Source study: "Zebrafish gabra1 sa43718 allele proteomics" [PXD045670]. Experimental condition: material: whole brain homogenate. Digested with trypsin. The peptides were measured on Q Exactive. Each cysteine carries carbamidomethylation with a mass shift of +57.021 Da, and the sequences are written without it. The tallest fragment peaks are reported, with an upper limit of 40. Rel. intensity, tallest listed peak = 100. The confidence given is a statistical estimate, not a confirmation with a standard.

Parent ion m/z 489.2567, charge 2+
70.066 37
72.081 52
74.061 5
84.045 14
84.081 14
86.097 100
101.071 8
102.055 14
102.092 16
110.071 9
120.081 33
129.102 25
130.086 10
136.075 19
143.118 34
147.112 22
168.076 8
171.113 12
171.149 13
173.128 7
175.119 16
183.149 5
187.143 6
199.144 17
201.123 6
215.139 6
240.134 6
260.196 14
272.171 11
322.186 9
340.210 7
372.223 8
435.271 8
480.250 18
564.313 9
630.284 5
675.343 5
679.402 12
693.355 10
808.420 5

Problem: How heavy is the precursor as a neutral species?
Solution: First m/z − 1.00728, then × 2: 976.499 Da.

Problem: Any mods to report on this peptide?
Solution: No modification to report.

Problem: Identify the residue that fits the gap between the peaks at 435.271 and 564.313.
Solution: Peak-to-peak difference 129.042; matches glutamate (E), residue mass 129.043.

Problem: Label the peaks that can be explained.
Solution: y(1) +R = 175.119, y(2) +F = 322.186, y(3) +I = 435.271, y(4) +E = 564.313, y(5) +E = 693.355, y(5)-18 = 675.343, b(2)-18 = 168.076, a(1) = 101.071, parent-18^2+ = 480.250, Imm-V = 72.081, Imm-E-18 = 84.045, Imm-L/I = 86.097, Imm-E = 102.055, Imm-F = 120.081

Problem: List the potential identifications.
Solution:
* QGVEEIFR, probability 99%

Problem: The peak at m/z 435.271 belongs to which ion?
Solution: For m/z 435.271, the assignment is y(3): the last 3 residues (IFR), charge 1+.